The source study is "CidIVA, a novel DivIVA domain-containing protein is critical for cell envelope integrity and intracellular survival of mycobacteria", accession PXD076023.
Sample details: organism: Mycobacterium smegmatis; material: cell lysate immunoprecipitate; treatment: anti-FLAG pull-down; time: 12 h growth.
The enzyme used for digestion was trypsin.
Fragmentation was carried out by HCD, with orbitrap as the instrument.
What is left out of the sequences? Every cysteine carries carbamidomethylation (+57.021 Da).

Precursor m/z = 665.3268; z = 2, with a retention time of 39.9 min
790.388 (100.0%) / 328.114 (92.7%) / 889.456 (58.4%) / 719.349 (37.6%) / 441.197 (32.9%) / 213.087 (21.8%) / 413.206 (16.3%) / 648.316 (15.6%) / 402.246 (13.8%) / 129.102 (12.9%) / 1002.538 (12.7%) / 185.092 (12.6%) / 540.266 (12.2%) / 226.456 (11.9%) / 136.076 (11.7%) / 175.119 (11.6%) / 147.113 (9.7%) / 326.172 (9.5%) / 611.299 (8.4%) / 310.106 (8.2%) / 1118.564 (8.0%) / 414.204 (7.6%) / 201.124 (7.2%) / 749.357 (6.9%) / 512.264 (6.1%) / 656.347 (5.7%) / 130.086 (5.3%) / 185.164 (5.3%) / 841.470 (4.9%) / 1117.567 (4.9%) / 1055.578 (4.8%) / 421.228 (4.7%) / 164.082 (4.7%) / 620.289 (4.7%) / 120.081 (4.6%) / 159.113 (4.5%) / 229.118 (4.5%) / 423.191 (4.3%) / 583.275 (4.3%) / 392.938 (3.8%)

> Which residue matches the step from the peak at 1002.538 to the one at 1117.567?
Spacing 115.029 -> aspartate (D), residue mass 115.027.

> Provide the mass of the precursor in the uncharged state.
From (m/z − 1.00728) × 2 we get 1328.639 Da.

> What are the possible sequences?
{"DPDLVAAMDQVR": "firm"}

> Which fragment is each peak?
y1 (175.119); a2 (185.092); int. DL-CO (201.124); b2 (213.087); int. DL (229.118); b3-H2O (310.106); int. PDL (326.172); b3 (328.114); y3 (402.246); a4 (413.206); b4-H2O (423.191); b4 (441.197); b5 (540.266); b6 (611.299); y5 (648.316); y6 (719.349); y7 (790.388); y8 (889.456); y9 (1002.538); y10 (1117.567)